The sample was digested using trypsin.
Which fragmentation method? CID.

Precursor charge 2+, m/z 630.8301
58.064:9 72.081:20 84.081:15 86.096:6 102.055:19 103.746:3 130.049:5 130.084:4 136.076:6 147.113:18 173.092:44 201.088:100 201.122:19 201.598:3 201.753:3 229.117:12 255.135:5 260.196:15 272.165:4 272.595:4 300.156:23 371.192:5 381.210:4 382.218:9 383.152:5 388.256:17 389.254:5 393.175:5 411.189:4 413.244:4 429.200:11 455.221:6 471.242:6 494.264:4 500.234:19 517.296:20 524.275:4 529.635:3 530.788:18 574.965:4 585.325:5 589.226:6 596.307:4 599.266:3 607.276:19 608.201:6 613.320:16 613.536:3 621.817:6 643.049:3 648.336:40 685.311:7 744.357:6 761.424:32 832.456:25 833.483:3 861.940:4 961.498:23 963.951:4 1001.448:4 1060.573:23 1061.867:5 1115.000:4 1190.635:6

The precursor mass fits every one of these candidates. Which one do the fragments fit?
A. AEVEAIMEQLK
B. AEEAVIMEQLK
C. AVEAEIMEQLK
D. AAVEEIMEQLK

Answer: A (AEVEAIMEQLK).

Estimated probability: 0.99
Explained peaks: V immonium = 72.081; K-NH3 immonium = 84.081; L/I immonium = 86.096; E immonium = 102.055; y1-NH3 = 130.084; y1 = 147.113; a2 = 173.092; b2 = 201.088; int. EV-CO = 201.122; int. EV = 229.117; y2 = 260.196; a3 = 272.165; b3 = 300.156; int. EQL = 371.192; y6^2 = 381.210; y3 = 388.256; b4-H2O = 411.189; b4 = 429.200; b5 = 500.234; y4 = 517.296; y9^2 = 530.788; a6 = 585.325; b6 = 613.320; precursor-H2O^2 = 621.817; y5 = 648.336; b7 = 744.357; y6 = 761.424; y7 = 832.456; y8 = 961.498; b9 = 1001.448; y9 = 1060.573